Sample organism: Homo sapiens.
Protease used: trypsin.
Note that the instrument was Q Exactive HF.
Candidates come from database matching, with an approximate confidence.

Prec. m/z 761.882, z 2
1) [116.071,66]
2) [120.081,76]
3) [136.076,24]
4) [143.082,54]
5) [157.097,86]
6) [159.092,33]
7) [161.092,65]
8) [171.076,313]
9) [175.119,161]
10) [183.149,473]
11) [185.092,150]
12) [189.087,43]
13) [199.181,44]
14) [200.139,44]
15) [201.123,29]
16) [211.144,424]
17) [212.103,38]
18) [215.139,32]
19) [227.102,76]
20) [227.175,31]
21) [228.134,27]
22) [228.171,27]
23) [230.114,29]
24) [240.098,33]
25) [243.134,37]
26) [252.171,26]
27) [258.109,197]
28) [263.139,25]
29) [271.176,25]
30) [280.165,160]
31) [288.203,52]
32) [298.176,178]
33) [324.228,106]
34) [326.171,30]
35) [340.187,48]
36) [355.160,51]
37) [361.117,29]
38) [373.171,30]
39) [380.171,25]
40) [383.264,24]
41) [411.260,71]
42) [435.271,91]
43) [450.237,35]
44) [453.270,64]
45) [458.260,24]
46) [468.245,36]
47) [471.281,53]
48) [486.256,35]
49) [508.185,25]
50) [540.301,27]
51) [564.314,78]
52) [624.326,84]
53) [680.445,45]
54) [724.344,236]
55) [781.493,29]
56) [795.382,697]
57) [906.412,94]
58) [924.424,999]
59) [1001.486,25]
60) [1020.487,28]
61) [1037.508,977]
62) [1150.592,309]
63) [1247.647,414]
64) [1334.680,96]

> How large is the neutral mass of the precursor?
Neutral mass = 2 × (m/z − 1.00728) = 1521.749 Da.

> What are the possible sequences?
STSPLLEAC[Carbamidomethyl]EFLR
Est. probability: 0.99

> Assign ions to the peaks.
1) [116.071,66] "?"
2) [120.081,76] "imm(F)"
3) [136.076,24] "?"
4) [143.082,54] "?"
5) [157.097,86] "internal SP-CO"
6) [159.092,33] "?"
7) [161.092,65] "a2"
8) [171.076,313] "b2-H2O"
9) [175.119,161] "y1"
10) [183.149,473] "internal PL-CO"
11) [185.092,150] "internal SP"
12) [189.087,43] "b2"
13) [199.181,44] "internal LL-CO"
14) [200.139,44] "?"
15) [201.123,29] "?"
16) [211.144,424] "internal PL"
17) [212.103,38] "?"
18) [215.139,32] "internal LE-CO"
19) [227.102,76] "?"
20) [227.175,31] "internal LL"
21) [228.134,27] "?"
22) [228.171,27] "?"
23) [230.114,29] "?"
24) [240.098,33] "?"
25) [243.134,37] "internal LE"
26) [252.171,26] "?"
27) [258.109,197] "b3-H2O"
28) [263.139,25] "?"
29) [271.176,25] "y2-NH3"
30) [280.165,160] "internal SPL-H2O"
31) [288.203,52] "y2"
32) [298.176,178] "internal SPL"
33) [324.228,106] "internal PLL"
34) [326.171,30] "?"
35) [340.187,48] "?"
36) [355.160,51] "b4-H2O"
37) [361.117,29] "internal EAC[Carbamidomethyl]"
38) [373.171,30] "b4"
39) [380.171,25] "?"
40) [383.264,24] "?"
41) [411.260,71] "internal SPLL"
42) [435.271,91] "y3"
43) [450.237,35] "?"
44) [453.270,64] "internal PLLE"
45) [458.260,24] "a5"
46) [468.245,36] "b5-H2O"
47) [471.281,53] "?"
48) [486.256,35] "b5"
49) [508.185,25] "internal AC[Carbamidomethyl]EF"
50) [540.301,27] "?"
51) [564.314,78] "y4"
52) [624.326,84] "y10²⁺"
53) [680.445,45] "?"
54) [724.344,236] "y5"
55) [781.493,29] "?"
56) [795.382,697] "y6"
57) [906.412,94] "y7-H2O"
58) [924.424,999] "y7"
59) [1001.486,25] "?"
60) [1020.487,28] "y8-NH3"
61) [1037.508,977] "y8"
62) [1150.592,309] "y9"
63) [1247.647,414] "y10"
64) [1334.680,96] "y11"

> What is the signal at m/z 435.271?
The ion y3 gives the peak at m/z 435.271; it corresponds to the last 3 residues (FLR), charge 1+.

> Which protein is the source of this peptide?
Lactotransferrin (LTF, P02788), residues 697 to 709.